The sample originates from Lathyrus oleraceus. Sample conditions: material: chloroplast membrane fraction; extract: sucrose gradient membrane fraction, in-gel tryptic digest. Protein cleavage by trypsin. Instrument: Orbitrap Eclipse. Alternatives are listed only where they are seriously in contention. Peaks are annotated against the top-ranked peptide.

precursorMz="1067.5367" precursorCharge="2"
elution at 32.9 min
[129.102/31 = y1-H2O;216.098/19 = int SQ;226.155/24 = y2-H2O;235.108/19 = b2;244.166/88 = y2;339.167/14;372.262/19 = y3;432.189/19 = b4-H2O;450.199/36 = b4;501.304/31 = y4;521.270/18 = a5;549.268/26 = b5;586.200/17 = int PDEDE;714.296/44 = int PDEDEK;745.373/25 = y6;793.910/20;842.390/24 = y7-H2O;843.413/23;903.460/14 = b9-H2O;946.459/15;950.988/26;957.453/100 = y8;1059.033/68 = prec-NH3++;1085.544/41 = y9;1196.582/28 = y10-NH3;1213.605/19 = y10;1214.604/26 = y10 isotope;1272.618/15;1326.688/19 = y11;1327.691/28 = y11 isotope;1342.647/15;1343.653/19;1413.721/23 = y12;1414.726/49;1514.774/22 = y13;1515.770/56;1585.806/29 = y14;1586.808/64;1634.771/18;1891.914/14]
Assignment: FSSQVATSIQKPDEDEKPK (99%)
Mass error: -0.1 ppm
Backbone bonds with an ion: 13 of 18
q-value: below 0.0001
Source protein: NAD(P)-binding domain-containing protein (KIW84_075688, A0A9D4ZZT6)
Residues: 420-438
Species: Pisum sativum
Precursor neutral mass: 2133.059 Da
Order not fixed by the main ion series: F1-S2, S3-Q4, P12-D13, E14-D15, P18-K19